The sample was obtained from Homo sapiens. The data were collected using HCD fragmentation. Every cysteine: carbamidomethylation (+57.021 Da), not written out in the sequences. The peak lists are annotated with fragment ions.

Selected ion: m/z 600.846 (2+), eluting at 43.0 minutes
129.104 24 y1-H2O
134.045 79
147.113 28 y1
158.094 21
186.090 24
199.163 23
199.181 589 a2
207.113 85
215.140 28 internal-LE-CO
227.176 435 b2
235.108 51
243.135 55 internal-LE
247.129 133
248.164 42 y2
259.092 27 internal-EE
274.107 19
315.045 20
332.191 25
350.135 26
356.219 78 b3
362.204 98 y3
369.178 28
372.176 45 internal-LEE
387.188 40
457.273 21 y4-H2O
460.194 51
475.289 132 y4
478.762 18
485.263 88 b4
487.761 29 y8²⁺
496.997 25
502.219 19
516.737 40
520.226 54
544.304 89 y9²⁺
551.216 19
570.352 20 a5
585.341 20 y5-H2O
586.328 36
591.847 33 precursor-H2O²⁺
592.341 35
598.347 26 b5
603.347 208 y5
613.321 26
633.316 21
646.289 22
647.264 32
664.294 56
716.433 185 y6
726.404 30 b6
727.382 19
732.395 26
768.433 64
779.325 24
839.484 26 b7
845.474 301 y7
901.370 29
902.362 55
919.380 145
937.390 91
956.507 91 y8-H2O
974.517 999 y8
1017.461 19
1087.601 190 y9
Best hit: ILEELQLNTK - 0.99
Mods: none | Elemental formula: C53H93N13O18 | Share of listed intensity explained: 72% | Backbone bonds with an ion: 9 of 9